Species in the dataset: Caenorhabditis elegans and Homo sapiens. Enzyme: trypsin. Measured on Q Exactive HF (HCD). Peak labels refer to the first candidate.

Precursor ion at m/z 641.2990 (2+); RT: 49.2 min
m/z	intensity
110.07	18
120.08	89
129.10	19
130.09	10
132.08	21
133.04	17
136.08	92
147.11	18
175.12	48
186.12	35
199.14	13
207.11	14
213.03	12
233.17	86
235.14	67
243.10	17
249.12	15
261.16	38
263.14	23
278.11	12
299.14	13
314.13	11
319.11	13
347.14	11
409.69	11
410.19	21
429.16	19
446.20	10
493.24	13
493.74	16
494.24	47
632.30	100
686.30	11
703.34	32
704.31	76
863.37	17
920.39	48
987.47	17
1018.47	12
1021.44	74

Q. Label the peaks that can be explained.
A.
  175.12 y1
  632.30 y6
  703.34 y7
  863.37 y8
  920.39 y9
  1021.44 y10
  261.16 b2
  233.17 a2
  249.12 int FT
  319.11 int TGC(cam)
  120.08 immonium F
  133.04 immonium C(cam)

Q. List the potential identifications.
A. IFTGC(cam)APGSTDR [almost certain, 99%]

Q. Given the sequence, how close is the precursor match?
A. Error in ppm: +1.2 (calculated m/z 641.2982).

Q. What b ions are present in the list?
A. b2.

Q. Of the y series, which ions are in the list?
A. y1, y6, y7, y8, y9 and y10.

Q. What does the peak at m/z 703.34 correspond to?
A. You are looking at y7 at m/z 703.34, which corresponds to the last 7 residues (APGSTDR), charge 1+.